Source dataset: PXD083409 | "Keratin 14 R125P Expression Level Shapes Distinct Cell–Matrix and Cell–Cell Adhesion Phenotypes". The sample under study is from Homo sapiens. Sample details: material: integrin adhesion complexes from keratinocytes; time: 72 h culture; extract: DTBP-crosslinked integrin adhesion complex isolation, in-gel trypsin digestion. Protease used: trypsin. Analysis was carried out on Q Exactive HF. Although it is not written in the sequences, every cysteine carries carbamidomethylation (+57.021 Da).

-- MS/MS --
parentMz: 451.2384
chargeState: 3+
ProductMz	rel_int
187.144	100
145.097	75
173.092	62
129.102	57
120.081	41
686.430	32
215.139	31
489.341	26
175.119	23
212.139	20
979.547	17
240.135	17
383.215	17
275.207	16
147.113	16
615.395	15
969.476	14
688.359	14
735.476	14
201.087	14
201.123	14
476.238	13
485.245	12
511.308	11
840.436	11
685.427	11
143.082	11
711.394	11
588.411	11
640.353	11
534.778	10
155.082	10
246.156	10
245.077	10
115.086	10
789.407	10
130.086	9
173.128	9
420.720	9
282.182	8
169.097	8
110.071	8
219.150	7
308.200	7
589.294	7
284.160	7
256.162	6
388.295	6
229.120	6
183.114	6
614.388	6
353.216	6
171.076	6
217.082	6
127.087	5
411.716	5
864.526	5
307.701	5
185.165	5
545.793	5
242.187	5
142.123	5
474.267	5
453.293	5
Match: T[Dehydrated]SLVEEAEKHAR (toss-up); alternatively TS[Dehydrated]LVEEAEKHAR (toss-up)
From protein: Laminin subunit alpha-3 (LAMA3, Q16787)
Species: Homo sapiens
Fragment assignments for the leading candidate: Imm-H (110.071) | a2 (143.082) | b2 (171.076) | y1 (175.119) | y2 (246.156) | y4++ (256.162) | b3 (284.160) | y3 (383.215) | y7-H2O++ (411.716) | y7++ (420.720) | b9-H2O++ (476.238) | b9++ (485.245) | y4 (511.308) | y9++ (534.778) | b11++ (589.294) | y5 (640.353) | y6 (711.394) | y7 (840.436) | b9 (969.476)